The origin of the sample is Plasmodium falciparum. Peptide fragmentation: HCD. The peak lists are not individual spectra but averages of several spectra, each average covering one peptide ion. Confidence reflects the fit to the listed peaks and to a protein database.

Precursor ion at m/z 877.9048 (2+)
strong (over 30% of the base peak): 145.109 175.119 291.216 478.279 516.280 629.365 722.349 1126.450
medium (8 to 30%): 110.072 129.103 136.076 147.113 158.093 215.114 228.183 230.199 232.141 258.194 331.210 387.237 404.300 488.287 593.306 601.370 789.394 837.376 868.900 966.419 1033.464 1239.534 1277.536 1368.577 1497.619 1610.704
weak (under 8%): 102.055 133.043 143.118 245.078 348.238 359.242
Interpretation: (+144.10)-IEELC(+57.02)EDEDFVGR
Chance of being right: 99%
Other possibilities: n/a
Bond coverage: 12 of 12
Order not shown by the fragments: none
Fragment matches: 175.119 = y1, 232.141 = y2, 331.210 = y3, 478.279 = y4, 593.306 = y5, 722.349 = y6, 837.376 = y7, 966.419 = y8, 1126.450 = y9, 1239.534 = y10, 1368.577 = y11, 1497.619 = y12, 258.194 = b1, 387.237 = b2, 516.280 = b3, 629.365 = b4, 789.394 = b5, 1033.464 = b7, 1277.536 = b9, 158.093 = y1-NH3, 215.114 = y2-NH3, 230.199 = a1, 359.242 = a2, 488.287 = a3, 601.370 = a4, 868.900 = prec-H2O++, 245.078 = internal ED, 102.055 = immonium E, 133.043 = immonium C(cam), 145.109 = cleaved tag